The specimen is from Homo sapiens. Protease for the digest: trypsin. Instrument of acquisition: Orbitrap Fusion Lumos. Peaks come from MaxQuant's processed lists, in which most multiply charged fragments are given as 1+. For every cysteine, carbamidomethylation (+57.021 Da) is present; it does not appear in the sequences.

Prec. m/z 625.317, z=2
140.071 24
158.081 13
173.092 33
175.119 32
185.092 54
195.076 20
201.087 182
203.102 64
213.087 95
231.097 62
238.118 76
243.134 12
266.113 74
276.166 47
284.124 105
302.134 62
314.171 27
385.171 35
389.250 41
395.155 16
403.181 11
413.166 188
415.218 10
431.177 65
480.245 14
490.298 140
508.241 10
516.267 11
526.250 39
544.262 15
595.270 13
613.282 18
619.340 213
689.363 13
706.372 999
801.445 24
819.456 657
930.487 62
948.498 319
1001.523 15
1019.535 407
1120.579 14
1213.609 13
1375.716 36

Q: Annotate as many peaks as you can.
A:
175.119  y1
276.166  y2
389.250  y3
490.298  y4
619.340  y5
706.372  y6
819.456  y7
948.498  y8
1019.535  y9
1120.579  y10
231.097  b2
302.134  b3
431.177  b4
544.262  b5
801.445  y7-H2O
930.487  y8-H2O
1001.523  y9-H2O
213.087  b2-H2O
284.124  b3-H2O
413.166  b4-H2O
526.250  b5-H2O
613.282  b6-H2O
203.102  a2
403.181  a4
516.267  a5
173.092  int TA
201.087  int AE
243.134  int EL
314.171  int AEL
415.218  int TAEL

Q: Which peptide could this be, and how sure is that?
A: ETAELSETLTR (confidence 99%)